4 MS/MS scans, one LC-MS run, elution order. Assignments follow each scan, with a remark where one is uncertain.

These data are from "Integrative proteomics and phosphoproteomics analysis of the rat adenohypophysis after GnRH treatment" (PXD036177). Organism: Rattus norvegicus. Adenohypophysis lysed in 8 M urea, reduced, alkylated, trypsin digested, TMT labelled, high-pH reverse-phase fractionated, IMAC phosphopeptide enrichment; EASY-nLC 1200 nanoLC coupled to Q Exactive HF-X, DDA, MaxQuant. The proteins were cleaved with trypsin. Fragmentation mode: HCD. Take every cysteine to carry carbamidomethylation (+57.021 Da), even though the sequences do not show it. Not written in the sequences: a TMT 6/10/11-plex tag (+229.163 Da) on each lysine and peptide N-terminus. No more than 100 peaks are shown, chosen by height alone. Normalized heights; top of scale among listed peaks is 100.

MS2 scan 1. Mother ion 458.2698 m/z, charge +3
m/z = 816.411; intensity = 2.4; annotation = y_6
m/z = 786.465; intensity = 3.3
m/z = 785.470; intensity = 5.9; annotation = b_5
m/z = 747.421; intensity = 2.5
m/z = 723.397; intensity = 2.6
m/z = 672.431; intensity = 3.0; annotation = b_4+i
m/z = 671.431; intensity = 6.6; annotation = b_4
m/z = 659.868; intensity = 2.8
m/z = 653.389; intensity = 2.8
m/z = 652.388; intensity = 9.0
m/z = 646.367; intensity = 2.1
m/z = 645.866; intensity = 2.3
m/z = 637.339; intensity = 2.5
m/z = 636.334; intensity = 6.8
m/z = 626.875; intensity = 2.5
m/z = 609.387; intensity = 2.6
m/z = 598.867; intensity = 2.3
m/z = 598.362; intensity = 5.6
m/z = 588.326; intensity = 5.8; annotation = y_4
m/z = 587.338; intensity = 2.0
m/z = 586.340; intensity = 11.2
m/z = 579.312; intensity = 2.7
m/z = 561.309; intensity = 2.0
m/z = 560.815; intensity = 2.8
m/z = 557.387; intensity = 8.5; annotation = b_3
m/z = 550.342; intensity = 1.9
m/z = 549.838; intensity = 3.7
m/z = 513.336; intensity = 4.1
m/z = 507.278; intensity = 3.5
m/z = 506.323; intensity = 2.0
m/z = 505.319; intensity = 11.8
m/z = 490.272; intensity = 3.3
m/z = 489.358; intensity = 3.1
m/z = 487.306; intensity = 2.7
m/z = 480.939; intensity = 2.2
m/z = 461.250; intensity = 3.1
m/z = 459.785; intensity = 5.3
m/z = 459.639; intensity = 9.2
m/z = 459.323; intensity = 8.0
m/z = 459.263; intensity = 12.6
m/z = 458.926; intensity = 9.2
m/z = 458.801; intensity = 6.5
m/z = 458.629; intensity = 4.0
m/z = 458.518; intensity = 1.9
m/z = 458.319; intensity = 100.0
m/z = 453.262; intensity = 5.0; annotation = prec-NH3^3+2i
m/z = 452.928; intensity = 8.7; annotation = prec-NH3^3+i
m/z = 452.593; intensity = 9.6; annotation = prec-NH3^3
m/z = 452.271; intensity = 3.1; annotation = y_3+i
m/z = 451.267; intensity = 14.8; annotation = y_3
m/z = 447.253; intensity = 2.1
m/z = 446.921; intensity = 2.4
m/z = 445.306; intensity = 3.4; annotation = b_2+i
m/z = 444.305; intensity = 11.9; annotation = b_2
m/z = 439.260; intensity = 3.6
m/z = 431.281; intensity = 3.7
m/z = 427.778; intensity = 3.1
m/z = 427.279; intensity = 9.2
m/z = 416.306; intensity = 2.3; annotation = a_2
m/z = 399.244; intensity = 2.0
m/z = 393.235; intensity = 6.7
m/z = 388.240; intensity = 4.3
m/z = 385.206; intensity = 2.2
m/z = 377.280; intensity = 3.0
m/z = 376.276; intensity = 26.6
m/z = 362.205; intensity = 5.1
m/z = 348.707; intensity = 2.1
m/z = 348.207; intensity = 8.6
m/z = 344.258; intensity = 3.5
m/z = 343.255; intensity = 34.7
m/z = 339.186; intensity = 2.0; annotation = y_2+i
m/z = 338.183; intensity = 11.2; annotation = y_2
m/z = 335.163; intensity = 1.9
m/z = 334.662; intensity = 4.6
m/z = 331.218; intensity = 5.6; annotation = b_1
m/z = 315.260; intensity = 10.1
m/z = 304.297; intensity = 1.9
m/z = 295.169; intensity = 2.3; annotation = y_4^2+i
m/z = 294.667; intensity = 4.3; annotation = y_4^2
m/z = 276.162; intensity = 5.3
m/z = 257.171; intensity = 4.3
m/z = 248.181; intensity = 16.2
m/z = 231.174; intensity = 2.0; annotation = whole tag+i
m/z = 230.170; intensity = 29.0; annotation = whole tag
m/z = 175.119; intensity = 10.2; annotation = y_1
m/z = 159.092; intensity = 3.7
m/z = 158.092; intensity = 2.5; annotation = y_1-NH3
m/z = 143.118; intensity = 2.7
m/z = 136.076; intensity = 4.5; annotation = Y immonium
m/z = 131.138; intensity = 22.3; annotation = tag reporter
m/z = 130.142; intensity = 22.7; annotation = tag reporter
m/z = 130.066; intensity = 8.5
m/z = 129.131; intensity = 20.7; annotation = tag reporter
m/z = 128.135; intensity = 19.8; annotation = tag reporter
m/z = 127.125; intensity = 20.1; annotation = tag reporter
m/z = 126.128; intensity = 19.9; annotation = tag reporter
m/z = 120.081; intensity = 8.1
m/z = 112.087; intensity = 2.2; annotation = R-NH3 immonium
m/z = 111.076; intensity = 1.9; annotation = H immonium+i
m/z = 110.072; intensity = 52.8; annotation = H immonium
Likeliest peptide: TILNNHIYR
Estimated probability: 99%
Not ruled out: none close
Calculated mass: 1371.7826 Da | Species: Rattus norvegicus | Termini: one end was not made by the enzyme

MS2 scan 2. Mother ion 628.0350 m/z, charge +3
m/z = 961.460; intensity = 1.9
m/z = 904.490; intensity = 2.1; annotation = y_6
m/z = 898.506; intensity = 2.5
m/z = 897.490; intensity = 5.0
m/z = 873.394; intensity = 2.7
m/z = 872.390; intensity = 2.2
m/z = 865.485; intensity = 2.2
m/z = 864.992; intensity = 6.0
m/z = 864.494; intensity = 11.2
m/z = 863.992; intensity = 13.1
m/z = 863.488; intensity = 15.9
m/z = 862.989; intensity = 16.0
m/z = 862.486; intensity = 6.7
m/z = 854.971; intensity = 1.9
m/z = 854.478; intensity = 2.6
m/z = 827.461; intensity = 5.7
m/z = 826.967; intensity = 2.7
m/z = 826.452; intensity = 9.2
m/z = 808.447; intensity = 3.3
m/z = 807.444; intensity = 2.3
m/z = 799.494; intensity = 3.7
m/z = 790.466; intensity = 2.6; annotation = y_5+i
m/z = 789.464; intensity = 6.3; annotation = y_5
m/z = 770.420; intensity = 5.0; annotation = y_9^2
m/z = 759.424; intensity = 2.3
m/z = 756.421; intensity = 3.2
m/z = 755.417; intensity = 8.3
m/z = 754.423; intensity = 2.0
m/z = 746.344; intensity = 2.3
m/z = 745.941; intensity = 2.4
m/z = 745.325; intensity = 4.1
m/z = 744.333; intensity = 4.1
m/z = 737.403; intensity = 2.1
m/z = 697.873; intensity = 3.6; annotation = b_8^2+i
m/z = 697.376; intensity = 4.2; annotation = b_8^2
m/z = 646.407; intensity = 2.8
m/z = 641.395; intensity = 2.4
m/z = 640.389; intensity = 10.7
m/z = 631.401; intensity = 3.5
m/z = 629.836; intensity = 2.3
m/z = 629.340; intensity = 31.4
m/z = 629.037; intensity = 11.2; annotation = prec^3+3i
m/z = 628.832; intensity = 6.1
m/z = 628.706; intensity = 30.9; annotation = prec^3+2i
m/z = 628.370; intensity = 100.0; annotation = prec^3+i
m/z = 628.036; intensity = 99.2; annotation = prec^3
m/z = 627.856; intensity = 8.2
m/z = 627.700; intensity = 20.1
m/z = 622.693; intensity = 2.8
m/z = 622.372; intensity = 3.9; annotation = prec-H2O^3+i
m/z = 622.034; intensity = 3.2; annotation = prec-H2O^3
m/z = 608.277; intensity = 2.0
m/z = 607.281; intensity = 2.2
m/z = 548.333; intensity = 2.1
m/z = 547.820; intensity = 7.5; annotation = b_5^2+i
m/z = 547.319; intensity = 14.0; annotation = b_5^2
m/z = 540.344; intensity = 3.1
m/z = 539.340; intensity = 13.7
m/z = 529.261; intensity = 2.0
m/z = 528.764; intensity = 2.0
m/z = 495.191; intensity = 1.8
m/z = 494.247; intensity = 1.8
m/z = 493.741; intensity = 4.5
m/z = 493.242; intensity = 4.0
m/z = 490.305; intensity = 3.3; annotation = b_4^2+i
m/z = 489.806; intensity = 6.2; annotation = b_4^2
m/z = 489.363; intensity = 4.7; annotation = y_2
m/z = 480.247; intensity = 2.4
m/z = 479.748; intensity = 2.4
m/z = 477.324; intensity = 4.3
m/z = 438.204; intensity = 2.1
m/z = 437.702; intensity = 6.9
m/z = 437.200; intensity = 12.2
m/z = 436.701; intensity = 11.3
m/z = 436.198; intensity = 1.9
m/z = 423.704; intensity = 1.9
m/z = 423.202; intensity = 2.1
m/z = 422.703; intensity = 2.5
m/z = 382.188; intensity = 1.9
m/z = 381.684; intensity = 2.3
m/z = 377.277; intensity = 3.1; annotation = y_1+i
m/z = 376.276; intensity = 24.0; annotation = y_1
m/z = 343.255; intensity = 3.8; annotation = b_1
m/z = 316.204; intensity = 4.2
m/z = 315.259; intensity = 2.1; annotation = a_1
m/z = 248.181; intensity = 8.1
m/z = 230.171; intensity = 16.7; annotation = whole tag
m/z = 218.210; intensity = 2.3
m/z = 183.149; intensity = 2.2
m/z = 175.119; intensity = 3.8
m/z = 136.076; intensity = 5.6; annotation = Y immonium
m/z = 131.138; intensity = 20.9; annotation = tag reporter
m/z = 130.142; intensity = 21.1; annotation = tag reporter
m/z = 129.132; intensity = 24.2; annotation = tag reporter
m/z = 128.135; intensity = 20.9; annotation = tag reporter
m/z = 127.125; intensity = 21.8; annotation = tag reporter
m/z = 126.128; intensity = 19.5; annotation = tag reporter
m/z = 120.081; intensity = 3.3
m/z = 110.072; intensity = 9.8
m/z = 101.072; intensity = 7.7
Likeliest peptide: LYKDDQ(deam)GNLK
Estimated probability: 60%
Not ruled out: LYKDDQGN(deam)LK [35%]
The doubt is over which residue is modified.
Species: Rattus norvegicus

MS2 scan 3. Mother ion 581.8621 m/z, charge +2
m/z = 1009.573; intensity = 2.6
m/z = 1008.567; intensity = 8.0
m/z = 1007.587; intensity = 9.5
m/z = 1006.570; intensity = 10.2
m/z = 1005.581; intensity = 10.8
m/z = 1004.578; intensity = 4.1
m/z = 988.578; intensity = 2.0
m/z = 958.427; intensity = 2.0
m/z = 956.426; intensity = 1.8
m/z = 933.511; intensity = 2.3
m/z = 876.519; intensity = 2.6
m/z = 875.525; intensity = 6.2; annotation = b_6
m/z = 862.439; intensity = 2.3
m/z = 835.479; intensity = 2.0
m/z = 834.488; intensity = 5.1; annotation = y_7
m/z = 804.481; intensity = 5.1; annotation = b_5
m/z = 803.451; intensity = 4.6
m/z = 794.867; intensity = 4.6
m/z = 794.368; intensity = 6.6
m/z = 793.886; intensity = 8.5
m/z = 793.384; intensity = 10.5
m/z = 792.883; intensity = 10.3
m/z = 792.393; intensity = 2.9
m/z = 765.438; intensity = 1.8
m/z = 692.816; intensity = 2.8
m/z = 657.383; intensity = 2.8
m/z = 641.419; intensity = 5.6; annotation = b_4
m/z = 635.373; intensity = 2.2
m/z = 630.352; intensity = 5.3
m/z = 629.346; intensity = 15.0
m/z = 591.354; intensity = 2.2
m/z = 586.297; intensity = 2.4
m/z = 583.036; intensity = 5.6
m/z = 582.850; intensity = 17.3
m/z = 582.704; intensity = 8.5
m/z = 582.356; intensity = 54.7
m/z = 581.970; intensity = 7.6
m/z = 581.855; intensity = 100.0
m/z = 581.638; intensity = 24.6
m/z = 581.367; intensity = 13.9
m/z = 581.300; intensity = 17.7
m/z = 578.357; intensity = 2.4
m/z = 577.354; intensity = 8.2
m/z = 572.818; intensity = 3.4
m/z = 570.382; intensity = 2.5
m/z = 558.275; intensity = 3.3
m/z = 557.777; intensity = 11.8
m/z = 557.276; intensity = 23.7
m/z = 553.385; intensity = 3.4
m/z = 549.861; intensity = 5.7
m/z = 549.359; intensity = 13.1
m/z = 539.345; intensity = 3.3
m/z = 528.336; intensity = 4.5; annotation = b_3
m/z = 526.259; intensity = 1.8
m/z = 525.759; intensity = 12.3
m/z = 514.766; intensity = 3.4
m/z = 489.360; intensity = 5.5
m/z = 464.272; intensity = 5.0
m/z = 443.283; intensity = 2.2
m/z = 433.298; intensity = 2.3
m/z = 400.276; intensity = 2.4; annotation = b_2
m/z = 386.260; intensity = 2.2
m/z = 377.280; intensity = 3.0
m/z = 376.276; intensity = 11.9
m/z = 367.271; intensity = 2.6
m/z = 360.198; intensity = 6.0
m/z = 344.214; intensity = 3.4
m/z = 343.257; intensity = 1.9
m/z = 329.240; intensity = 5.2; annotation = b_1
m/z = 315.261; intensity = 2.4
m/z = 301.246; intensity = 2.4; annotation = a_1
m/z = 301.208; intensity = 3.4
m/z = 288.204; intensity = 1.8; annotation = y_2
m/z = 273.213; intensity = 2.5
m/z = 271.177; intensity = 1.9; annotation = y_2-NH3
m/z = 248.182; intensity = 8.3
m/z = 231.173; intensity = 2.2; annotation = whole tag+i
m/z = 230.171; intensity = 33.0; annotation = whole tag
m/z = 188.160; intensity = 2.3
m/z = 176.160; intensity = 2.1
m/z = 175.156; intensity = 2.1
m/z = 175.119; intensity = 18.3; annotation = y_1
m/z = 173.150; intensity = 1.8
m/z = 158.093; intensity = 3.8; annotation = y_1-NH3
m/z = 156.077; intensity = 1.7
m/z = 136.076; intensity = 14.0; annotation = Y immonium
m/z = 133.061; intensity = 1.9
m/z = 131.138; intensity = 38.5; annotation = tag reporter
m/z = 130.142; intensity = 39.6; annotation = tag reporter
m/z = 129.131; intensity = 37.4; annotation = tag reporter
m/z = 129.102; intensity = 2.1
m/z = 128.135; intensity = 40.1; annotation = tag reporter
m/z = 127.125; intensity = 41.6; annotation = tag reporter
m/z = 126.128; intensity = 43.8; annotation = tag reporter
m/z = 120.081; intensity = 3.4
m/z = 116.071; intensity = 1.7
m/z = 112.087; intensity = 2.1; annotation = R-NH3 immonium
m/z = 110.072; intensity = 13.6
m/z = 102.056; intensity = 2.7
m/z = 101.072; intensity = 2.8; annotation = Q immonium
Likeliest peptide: VAQIYAIR
Estimated probability: 99%
Not ruled out: none close
Calculated mass: 1161.7073 Da | Termini: one end was not made by the enzyme

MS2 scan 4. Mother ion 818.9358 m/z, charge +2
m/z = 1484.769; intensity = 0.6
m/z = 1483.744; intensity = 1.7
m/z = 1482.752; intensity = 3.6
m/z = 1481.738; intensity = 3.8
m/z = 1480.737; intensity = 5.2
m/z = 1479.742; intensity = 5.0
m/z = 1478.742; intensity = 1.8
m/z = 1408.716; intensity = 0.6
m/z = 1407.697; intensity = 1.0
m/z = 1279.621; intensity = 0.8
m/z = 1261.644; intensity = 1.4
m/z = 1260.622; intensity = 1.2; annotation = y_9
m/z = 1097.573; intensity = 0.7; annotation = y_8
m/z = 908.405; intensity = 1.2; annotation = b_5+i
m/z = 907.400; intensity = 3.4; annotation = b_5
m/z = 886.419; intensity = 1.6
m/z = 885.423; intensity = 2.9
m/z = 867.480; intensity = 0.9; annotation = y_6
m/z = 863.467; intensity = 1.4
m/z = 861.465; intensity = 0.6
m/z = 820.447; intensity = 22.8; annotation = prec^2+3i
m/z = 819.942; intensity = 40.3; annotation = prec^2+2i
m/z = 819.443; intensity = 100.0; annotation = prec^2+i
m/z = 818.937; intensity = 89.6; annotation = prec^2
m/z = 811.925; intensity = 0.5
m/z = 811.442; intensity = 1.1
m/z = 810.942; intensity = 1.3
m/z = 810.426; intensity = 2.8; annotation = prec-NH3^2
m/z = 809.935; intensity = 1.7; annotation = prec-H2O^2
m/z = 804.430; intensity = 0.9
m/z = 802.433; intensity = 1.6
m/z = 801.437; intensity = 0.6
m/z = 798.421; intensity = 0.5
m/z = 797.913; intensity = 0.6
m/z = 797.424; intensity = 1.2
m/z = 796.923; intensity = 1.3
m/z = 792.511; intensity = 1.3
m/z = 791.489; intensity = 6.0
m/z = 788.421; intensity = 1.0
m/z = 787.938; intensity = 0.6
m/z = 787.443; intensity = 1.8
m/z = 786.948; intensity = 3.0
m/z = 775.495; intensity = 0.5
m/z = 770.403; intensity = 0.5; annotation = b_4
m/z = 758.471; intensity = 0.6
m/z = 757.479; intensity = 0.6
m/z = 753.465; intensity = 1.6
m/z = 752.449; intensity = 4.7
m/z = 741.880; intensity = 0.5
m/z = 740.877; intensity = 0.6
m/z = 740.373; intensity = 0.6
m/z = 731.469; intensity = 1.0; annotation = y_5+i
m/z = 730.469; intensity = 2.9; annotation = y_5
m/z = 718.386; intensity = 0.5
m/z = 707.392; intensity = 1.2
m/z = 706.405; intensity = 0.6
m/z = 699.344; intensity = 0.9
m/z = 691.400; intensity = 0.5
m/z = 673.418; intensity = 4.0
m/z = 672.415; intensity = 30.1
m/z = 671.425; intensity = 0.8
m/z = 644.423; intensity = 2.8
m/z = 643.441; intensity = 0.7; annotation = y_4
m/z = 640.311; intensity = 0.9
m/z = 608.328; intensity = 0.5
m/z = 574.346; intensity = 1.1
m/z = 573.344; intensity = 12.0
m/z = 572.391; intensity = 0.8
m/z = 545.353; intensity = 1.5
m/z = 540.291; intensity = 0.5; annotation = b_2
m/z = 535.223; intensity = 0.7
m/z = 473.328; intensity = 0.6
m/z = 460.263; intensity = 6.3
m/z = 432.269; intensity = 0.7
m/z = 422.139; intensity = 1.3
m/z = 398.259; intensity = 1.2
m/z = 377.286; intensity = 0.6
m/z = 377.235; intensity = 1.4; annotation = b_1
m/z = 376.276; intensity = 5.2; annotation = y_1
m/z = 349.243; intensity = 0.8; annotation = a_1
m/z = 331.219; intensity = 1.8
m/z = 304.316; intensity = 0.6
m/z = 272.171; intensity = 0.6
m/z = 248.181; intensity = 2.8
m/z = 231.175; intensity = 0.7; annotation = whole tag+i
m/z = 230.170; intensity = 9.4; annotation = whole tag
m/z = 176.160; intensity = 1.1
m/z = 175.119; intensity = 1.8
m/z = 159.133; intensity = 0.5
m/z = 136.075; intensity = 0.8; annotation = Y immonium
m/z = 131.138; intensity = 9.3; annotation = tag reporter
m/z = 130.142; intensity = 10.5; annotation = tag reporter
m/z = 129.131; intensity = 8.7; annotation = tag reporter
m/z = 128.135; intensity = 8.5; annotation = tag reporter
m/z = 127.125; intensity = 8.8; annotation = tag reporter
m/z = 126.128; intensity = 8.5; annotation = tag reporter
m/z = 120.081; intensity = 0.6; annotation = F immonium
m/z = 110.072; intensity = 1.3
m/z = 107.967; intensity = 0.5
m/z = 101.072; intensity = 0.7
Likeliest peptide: FYTEDSPGLK with a sodium ion in place of a proton (+21.982 Da) (unlocalised)
Estimated probability: 40%
Not ruled out: none close